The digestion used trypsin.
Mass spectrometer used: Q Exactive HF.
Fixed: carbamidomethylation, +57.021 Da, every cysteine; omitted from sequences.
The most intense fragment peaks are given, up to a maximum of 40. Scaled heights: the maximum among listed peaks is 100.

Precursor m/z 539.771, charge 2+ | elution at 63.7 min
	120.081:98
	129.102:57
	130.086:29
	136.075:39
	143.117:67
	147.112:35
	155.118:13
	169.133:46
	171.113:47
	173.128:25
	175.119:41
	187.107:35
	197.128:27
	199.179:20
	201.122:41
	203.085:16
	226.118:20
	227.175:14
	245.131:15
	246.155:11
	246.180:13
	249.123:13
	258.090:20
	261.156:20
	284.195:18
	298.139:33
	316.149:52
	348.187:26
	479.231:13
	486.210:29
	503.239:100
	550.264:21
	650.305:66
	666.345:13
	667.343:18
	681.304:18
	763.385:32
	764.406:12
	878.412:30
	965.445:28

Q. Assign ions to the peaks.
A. y1 +R 175.119, y2 +A 246.155, y4 +PC 503.239, y5 +F 650.305, y6 +I 763.385, y7 +D 878.412, y8 +S 965.445, b2 +LS 201.122, b3 +D 316.149, y4-NH3 486.210, b3-H2O 298.139, a2 173.128, PC internal 258.090, Imm-F 120.081

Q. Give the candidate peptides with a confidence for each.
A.
  LSDIFPCAR (prob. 0.99)

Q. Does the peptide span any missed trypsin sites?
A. None present.

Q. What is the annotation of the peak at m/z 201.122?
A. Peak m/z 201.122 -> b2: the first 2 residues (LS), charge 1+.

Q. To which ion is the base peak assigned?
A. That peak, m/z 503.239, is y4: the last 4 residues (PCAR), charge 1+.

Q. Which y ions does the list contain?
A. y1, y2, y4, y5, y6, y7 and y8.